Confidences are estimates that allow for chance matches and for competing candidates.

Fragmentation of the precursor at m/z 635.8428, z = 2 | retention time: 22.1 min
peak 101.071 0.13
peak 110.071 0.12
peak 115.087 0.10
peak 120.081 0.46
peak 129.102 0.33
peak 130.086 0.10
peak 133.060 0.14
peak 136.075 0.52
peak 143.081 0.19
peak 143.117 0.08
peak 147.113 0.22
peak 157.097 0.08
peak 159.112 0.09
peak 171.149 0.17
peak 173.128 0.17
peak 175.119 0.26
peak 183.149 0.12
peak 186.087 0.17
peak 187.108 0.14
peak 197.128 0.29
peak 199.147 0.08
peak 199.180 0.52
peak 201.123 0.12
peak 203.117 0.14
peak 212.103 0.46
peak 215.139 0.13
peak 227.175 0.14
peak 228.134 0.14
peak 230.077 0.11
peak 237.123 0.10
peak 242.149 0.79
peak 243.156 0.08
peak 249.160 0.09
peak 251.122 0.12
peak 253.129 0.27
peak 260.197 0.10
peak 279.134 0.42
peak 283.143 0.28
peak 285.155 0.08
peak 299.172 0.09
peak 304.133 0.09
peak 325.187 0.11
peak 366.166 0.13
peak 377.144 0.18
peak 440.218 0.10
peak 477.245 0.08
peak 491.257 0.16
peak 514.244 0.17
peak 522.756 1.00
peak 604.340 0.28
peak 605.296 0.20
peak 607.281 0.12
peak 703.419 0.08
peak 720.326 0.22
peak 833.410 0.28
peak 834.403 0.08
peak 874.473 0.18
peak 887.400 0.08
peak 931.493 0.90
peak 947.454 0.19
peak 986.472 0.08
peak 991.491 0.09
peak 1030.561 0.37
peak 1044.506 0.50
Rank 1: IIPNLDQNSTR
Confidence: 0.99
Competing matches: none
Formula: C53H91N17O19
Theoretical neutral mass: 1269.6677 Da
Precursor error: +2.6 ppm
Cleavages seen: 7 of 10
Residues the ladder does not order: N8-T10
Annotation:
peak 101.071 0.13 (immonium Q)
peak 110.071 0.12 (?)
peak 115.087 0.10 (?)
peak 120.081 0.46 (?)
peak 129.102 0.33 (?)
peak 130.086 0.10 (?)
peak 133.060 0.14 (?)
peak 136.075 0.52 (?)
peak 143.081 0.19 (?)
peak 143.117 0.08 (?)
peak 147.113 0.22 (?)
peak 157.097 0.08 (?)
peak 159.112 0.09 (?)
peak 171.149 0.17 (?)
peak 173.128 0.17 (?)
peak 175.119 0.26 (y1)
peak 183.149 0.12 (?)
peak 186.087 0.17 (?)
peak 187.108 0.14 (?)
peak 197.128 0.29 (?)
peak 199.147 0.08 (?)
peak 199.180 0.52 (a2)
peak 201.123 0.12 (?)
peak 203.117 0.14 (?)
peak 212.103 0.46 (?)
peak 215.139 0.13 (?)
peak 227.175 0.14 (b2)
peak 228.134 0.14 (?)
peak 230.077 0.11 (?)
peak 237.123 0.10 (?)
peak 242.149 0.79 (?)
peak 243.156 0.08 (?)
peak 249.160 0.09 (?)
peak 251.122 0.12 (?)
peak 253.129 0.27 (?)
peak 260.197 0.10 (?)
peak 279.134 0.42 (?)
peak 283.143 0.28 (?)
peak 285.155 0.08 (?)
peak 299.172 0.09 (?)
peak 304.133 0.09 (?)
peak 325.187 0.11 (internal IPN)
peak 366.166 0.13 (?)
peak 377.144 0.18 (?)
peak 440.218 0.10 (?)
peak 477.245 0.08 (y4)
peak 491.257 0.16 (?)
peak 514.244 0.17 (y9-NH3++)
peak 522.756 1.00 (y9++)
peak 604.340 0.28 (?)
peak 605.296 0.20 (y5)
peak 607.281 0.12 (?)
peak 703.419 0.08 (?)
peak 720.326 0.22 (y6)
peak 833.410 0.28 (y7)
peak 834.403 0.08 (?)
peak 874.473 0.18 (?)
peak 887.400 0.08 (?)
peak 931.493 0.90 (?)
peak 947.454 0.19 (y8)
peak 986.472 0.08 (?)
peak 991.491 0.09 (?)
peak 1030.561 0.37 (?)
peak 1044.506 0.50 (y9)

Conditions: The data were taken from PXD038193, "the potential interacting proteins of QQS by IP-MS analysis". The biological source of the sample is Arabidopsis thaliana. The digestion used trypsin. The instrument was LTQ, and the fragmentation method was HCD.